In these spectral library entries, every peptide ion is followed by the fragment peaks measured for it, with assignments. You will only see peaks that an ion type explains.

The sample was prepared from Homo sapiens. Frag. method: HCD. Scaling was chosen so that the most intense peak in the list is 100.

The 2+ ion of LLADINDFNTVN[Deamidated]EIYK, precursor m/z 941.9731
120.081 8 imm F
129.102 9 y1-H2O
136.076 10 imm Y
147.112 13 y1
183.113 7 internal-TV-H2O
199.180 100 a2
201.124 20 internal-TV
227.175 92 b2
229.118 9 internal-DI
230.077 11 internal-ND
245.077 9 internal-N[Deamidated]E
300.155 52 internal-LAD
310.176 40 y2
343.160 9 internal-DIN
358.161 9 internal-N[Deamidated]EI
377.144 8 internal-NDF
385.244 7 a4
413.239 51 b4
423.259 16 y3
458.191 7 internal-DIND
498.327 10 a5
526.325 9 b5
534.293 7 y4-H2O
552.302 38 y4
667.329 96 y5
766.399 20 y6
867.445 25 y7
981.490 25 y8
1128.559 25 y9
1243.582 10 y10
1340.588 7 y11-NH3
1357.622 40 y11
1470.695 10 y12
1656.765 10 y14
Chance of being right: 0.99

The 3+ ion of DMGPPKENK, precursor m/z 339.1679
84.045 9 imm E-H2O
84.081 40 imm K-NH3
88.040 32 a1
102.055 7 imm E
104.053 24 imm M
127.087 100 internal-GP-CO
129.102 47 y1-H2O
130.086 16 y1-NH3
147.113 29 y1
155.082 57 internal-GP
219.080 88 a2
247.074 12 b2
261.156 13 y2
308.176 7 y5^2+
356.704 34 y6^2+
385.214 77 y7^2+
390.199 10 y3
518.292 8 y4
597.335 11 y5-H2O
598.327 10 y5-NH3
615.346 83 y5
Chance of being right: 0.99